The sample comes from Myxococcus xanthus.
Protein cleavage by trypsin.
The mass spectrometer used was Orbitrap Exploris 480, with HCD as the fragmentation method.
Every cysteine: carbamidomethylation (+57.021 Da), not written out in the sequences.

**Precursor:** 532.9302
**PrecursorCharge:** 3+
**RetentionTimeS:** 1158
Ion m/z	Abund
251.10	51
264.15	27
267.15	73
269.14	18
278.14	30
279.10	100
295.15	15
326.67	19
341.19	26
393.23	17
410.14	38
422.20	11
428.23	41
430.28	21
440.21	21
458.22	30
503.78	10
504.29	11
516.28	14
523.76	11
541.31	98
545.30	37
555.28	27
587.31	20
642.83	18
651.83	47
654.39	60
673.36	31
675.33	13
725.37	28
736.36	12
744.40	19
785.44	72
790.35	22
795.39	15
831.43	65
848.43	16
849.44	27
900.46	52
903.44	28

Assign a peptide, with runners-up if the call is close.
FFEAAKLDAEEAQK
ID confidence: 90%

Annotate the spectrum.
- a2, 267.15
- b2, 295.15
- y4-NH3, 458.22
- y9²⁺, 516.28
- y11²⁺, 587.31
- y12-H2O²⁺, 642.83
- y12²⁺, 651.83
- y6, 675.33
- y13²⁺, 725.37
- y7, 790.35
- y8, 903.44

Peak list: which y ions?
y6, y7, y8, y9, y11, y12 and y13.

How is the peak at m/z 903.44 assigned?
The signal at m/z 903.44 corresponds to y8, namely the last 8 residues (LDAEEAQK), charge 1+.

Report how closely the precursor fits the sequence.
A theoretical m/z of 532.9350 puts the error at -9.0 ppm.